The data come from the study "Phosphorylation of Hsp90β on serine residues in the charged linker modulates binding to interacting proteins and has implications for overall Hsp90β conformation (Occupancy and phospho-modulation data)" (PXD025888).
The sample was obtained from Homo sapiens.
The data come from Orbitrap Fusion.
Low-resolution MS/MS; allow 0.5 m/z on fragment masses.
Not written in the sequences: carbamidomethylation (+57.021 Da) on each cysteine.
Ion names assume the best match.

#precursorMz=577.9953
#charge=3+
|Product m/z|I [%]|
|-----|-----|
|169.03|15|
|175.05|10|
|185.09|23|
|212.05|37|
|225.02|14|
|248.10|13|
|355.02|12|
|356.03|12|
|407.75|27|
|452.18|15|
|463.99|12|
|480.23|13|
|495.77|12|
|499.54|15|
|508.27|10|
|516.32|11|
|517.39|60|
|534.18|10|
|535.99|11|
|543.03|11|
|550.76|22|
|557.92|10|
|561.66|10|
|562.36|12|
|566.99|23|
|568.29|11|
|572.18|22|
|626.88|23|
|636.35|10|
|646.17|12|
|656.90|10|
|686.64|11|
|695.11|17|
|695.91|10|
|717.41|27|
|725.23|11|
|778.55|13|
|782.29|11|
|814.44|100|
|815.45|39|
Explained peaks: 185.09 = y1; 212.05 = b3-H2O; 407.75 = y7(2+); 452.18 = a5; 480.23 = b5; 508.27 = b10(2+); 517.39 = y4; 572.18 = precursor-H2O(3+); 626.88 = y11(2+); 656.90 = b13(2+); 717.41 = y6; 782.29 = b8; 814.44 = y7; 815.45 = y7+i
Shortlist:
#1 GTALHSSQK(+8)PAEPVK(+8)R(+10), probability 99%
Formula: C55[13C]18H124N16[15N]8O23
Error: +0.2 ppm
Intensity explained: 56%
Bonds covered: 7 of 15
Protein match: Serine/threonine-protein kinase 25 (STK25, O00506)
Protein positions: 336-351
Order not shown by the fragments: G1-H5, S6-Q8, A11-E12, V14-K15